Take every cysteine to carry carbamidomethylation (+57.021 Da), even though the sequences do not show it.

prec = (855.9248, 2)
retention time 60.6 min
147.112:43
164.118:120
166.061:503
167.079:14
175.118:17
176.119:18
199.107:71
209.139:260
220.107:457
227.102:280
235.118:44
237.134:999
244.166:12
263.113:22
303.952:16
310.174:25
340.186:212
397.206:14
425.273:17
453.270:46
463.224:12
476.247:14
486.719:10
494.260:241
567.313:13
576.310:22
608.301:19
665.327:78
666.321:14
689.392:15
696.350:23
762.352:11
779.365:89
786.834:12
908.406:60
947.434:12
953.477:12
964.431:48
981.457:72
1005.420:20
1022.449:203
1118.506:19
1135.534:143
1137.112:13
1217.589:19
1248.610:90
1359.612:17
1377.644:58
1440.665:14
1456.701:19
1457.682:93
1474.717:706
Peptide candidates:
1. VHPEIINENGNPSYK	99%
Mods: none | Theoretical neutral mass: 1709.8373 Da | Explained intensity: 73% | Bond coverage: 13 of 14 | From protein: Thioredoxin domain-containing protein 12 (TXNDC12, O95881) | Position in protein: 124-138 | Organism: Homo sapiens | Precursor neutral mass: 1709.835 Da | Order not shown by the fragments: V1-H2
Fragment annotation:
y1: 147.112
y2: 310.174
y3: 397.206
y4: 494.260
y5: 608.301
y6: 665.327
y7: 779.365
y8: 908.406
y9: 1022.449
y10: 1135.534
y11: 1248.610
y12: 1377.644
y13: 1474.717
b2: 237.134
b4: 463.224
b5: 576.310
b6: 689.392
b11: 1217.589
y4-H2O: 476.247
y9-NH3: 1005.420
y10-NH3: 1118.506
y13-H2O: 1456.701
y13-NH3: 1457.682
a2: 209.139
int(PE-CO): 199.107
int(PE): 227.102
int(HP): 235.118
int(PEI): 340.186
int(PEII): 453.270
int(PEIIN): 567.313
int(PEIINE): 696.350

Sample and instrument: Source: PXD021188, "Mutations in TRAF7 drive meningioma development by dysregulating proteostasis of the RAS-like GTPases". Species sampled: Homo sapiens. The sample: material: primary meningeal cells; extract: tryptic digest, total proteome. Cleavage enzyme: trypsin. The experiment used Q Exactive HF as its mass spectrometer.